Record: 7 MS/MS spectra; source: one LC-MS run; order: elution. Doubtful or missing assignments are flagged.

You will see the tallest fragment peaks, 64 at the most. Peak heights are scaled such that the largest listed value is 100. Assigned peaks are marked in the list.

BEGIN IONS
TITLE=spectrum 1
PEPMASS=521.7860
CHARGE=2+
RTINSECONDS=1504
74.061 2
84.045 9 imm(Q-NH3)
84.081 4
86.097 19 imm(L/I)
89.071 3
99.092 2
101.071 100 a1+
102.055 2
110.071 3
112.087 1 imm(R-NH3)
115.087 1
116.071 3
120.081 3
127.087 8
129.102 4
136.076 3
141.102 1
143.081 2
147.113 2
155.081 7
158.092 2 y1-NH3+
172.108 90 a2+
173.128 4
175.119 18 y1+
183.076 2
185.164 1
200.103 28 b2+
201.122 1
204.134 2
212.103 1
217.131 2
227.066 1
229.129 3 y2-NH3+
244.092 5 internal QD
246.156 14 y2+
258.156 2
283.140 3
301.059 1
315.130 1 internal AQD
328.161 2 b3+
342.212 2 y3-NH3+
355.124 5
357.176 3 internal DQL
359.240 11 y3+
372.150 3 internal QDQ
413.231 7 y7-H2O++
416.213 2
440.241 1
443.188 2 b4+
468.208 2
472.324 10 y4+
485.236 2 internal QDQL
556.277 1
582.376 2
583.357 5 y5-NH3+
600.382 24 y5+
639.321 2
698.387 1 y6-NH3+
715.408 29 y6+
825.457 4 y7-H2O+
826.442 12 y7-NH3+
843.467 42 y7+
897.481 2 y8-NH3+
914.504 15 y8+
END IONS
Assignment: [+57.0215]-AAQDQLLAR
Estimated confidence: high, 85%
Next best: other (very low, 15%)
Modifications: carbamidomethylation on the N-terminus
Chemical formula: C43H75N15O15
Calculated monoisotopic mass: 1041.5567 Da
Precursor mass error: +0.7 ppm
Protein's organism: Phaeodactylum tricornutum

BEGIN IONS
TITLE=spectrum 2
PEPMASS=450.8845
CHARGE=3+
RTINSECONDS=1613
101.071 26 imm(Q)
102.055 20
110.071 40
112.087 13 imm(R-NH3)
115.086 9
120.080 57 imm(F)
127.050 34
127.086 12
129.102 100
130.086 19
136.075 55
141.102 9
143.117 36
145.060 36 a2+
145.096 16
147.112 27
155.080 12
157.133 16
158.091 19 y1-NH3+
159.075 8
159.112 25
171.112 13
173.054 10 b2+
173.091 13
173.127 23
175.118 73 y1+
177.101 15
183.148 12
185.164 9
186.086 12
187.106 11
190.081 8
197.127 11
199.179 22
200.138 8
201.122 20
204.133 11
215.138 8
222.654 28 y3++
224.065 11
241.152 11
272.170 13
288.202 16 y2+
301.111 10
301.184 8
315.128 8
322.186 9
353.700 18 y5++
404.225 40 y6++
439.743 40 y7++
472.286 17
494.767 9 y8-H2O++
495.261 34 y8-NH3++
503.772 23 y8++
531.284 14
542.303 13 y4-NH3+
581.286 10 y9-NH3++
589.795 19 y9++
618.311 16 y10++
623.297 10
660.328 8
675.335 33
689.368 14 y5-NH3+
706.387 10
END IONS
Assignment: DGD[+57.0215]QATFDRLR
Estimated confidence: low, 50%
Next best: [+57.0215]-DGDQATFDRLR (very low, 25%); other (very low, 25%)
The doubt is over which residue is modified.

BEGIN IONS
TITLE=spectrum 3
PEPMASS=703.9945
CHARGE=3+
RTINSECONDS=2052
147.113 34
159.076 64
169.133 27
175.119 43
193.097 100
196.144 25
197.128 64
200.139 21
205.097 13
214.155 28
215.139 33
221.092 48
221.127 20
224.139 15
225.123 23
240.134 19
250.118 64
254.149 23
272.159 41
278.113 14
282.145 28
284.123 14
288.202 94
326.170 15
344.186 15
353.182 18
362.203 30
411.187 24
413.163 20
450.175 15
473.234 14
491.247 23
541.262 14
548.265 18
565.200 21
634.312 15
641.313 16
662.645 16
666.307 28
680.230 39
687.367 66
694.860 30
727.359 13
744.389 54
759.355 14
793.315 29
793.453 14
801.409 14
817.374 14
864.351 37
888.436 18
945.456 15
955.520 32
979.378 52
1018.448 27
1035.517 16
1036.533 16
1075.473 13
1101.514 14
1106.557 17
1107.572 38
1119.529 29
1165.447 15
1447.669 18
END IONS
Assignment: no peptide assigned

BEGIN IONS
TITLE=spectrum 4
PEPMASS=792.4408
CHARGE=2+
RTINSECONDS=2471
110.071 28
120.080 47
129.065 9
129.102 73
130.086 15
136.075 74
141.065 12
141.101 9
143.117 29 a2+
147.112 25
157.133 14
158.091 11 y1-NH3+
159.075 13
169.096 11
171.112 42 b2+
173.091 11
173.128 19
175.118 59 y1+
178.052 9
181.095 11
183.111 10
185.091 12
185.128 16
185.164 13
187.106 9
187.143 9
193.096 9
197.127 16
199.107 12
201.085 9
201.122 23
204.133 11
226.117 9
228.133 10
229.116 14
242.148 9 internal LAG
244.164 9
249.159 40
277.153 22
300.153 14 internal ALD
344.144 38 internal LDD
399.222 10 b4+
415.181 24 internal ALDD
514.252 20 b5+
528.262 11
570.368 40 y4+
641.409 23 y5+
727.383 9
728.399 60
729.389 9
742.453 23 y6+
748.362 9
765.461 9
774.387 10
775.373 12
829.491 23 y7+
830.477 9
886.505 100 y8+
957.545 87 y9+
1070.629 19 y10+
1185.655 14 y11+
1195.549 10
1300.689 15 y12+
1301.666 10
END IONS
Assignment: VALDDLAGSTAPLK[+57.0215]R
Estimated confidence: moderate, 70%
Next best: other (very low, 30%)

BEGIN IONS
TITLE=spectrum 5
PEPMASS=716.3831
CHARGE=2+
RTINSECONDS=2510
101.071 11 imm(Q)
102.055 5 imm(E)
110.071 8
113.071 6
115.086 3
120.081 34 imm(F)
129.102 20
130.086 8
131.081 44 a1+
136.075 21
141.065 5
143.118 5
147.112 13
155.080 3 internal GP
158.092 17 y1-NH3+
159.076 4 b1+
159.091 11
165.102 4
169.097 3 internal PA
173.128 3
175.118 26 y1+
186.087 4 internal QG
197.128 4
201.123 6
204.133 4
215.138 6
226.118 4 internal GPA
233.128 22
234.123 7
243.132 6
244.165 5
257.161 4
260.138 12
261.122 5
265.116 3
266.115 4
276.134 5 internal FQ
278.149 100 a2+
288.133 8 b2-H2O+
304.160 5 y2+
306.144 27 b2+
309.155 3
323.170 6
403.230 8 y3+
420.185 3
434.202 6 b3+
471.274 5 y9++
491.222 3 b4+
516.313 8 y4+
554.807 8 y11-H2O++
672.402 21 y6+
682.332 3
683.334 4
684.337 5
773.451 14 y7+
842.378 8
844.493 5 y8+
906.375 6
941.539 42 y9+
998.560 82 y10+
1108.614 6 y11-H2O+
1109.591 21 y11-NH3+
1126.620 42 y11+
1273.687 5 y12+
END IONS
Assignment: [+57.0215]-TFQGPATGVIVER
Estimated confidence: moderate, 75%
Next best: other (very low, 25%)

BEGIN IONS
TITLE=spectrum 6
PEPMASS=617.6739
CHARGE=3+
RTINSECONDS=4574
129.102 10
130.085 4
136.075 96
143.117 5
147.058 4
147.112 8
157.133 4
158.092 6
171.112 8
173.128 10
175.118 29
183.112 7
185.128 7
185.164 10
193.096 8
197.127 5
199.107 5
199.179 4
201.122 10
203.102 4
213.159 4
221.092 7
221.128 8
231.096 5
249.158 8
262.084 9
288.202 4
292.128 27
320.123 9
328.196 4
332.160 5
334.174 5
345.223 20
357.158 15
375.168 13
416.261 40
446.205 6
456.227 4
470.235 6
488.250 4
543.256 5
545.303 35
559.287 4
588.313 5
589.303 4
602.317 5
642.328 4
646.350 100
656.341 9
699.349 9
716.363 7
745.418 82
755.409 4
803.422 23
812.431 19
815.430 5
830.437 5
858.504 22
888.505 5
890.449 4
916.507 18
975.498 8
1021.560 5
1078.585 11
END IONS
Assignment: unknown

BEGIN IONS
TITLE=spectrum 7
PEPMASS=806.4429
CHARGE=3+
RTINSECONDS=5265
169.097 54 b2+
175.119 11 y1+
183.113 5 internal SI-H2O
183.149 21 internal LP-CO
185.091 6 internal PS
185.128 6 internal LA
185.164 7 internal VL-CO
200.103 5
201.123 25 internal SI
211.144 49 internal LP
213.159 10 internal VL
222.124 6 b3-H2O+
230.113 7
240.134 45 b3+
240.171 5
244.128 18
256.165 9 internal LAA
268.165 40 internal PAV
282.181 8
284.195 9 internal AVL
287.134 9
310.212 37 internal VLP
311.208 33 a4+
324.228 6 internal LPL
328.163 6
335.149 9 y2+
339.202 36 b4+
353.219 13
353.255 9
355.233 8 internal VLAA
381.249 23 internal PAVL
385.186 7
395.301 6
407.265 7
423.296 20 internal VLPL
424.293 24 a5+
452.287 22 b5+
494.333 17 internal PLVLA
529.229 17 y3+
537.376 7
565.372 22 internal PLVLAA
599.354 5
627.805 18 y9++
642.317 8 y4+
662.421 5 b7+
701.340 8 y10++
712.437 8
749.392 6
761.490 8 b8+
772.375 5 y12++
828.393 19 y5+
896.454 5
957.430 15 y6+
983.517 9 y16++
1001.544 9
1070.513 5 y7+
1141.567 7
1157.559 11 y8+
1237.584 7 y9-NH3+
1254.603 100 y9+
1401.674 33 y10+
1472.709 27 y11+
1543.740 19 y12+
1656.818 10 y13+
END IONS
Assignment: APAVLPLVLAAFPSIEWIH[+57.0215]C[+57.0215]R
Estimated confidence: high, 90%
Next best: none found
Modifications: carbamidomethylation on H19 and carbamidomethylation on C20
Chemical formula: C114H177N29O27S
Calculated monoisotopic mass: 2416.3089 Da
Precursor mass error: -0.9 ppm
Protein's organism: Phaeodactylum tricornutum

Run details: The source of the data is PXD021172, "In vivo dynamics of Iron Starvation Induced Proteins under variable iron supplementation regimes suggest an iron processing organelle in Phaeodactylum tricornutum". The origin of the sample is Phaeodactylum tricornutum. Sample conditions: material: cells. The protein sample was treated with trypsin for digestion. Instrument = Q Exactive Plus.